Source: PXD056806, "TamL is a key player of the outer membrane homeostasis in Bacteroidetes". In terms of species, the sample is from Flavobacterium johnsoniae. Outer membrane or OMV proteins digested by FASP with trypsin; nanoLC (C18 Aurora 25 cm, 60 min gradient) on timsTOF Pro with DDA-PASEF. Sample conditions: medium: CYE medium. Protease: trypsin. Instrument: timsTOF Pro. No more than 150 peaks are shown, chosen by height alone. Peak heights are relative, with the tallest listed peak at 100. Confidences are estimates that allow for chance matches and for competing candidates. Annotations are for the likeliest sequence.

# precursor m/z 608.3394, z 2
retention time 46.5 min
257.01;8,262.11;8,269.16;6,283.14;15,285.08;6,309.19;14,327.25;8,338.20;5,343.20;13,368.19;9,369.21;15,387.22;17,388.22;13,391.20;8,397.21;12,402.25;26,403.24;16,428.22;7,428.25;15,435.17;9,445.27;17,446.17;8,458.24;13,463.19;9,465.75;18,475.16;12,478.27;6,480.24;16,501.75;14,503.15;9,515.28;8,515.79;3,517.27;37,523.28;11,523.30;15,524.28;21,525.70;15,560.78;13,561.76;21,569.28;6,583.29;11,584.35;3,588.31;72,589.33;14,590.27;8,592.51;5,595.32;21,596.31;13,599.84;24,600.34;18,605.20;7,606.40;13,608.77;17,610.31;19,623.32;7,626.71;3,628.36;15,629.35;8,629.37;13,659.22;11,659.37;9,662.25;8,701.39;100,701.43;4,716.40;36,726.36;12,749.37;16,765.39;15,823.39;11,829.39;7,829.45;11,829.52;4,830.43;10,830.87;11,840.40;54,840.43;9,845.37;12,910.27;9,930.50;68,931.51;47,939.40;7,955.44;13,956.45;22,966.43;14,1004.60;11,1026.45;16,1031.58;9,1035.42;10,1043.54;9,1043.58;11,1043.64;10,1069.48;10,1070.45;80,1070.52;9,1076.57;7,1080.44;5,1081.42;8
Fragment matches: 403.24 -> y3 +VER, 517.27 -> y4 +N, 588.31 -> y5 +A, 701.39 -> y6 +L, 515.28 -> b4, 628.36 -> b5 +L, 599.84 -> parent-17^2, 600.34 -> parent-17^2 M+1
Likeliest peptide: EKEKLANVER
Confidence in the match: 90%
Modified residues: none
Elemental formula: C51H90N16O18
Calculated mass: 1214.6619 Da
Error: +1.9 ppm
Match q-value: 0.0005
Species: Flavobacterium johnsoniae
Stretches of unproven order: E1-K4, V8-R10
Probable second peptide in the scan: FNDNMASYVR, charge 2, m/z 608.77; its peaks: 524.28 -> y4, 595.32 -> y5, 726.36 -> y6, 840.40 -> y7, 1069.48 -> y9